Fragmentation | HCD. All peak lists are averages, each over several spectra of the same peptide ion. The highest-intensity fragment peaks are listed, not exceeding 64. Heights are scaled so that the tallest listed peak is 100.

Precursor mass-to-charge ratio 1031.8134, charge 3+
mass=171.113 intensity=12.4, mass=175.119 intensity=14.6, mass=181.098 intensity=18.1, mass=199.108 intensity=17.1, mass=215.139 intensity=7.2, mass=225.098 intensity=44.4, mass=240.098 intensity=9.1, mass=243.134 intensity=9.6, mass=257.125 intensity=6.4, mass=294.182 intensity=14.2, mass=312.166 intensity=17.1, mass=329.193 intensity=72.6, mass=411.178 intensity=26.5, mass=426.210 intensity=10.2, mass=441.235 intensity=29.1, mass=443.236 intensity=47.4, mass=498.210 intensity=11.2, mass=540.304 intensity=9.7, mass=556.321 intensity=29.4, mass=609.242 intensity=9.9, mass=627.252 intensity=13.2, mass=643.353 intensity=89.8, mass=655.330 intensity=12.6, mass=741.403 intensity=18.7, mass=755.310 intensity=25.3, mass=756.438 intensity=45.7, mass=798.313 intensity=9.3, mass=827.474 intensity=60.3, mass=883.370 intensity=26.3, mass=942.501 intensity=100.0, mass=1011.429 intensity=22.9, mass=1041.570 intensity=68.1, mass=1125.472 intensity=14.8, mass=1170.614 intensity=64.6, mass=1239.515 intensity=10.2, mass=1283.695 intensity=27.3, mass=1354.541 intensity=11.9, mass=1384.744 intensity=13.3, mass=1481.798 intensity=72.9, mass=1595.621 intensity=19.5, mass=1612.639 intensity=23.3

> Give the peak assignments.
171.113 is int(PT-28), 175.119 is y1, 181.098 is int(PT-18), 199.108 is int(PT), 215.139 is int(TL), 225.098 is b2, 243.134 is int(LE), 257.125 is int(QQ), 312.166 is y3-17, 329.193 is y3, 411.178 is b3, 426.210 is y4-17, 441.235 is int(PTLE), 443.236 is y4, 498.210 is b4, 540.304 is int(PTLEV), 556.321 is y5, 609.242 is b5-18, 627.252 is b5, 643.353 is y6, 655.330 is int(PTLEVD), 741.403 is y14^2+, 755.310 is b6, 756.438 is y7, 798.313 is b14-17^2+, 827.474 is y8, 883.370 is b7, 942.501 is y9, 1011.429 is b8, 1041.570 is y10, 1125.472 is b9, 1170.614 is y11, 1239.515 is b10, 1283.695 is y12, 1354.541 is b11, 1384.744 is y13, 1481.798 is y14, 1595.621 is b14-17, 1612.639 is b14

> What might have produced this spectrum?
{"SHWSEQQQNNDNGSPTLEVDALSLNPGR": 0.99}

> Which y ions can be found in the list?
y1, y3, y4, y5, y6, y7, y8, y9, y10, y11, y12, y13 and y14.

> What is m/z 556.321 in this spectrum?
Identity of m/z 556.321: y5 - the last 5 residues (LNPGR), charge 1+.

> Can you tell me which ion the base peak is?
Identity of m/z 942.501: y9 - the last 9 residues (DALSLNPGR), charge 1+.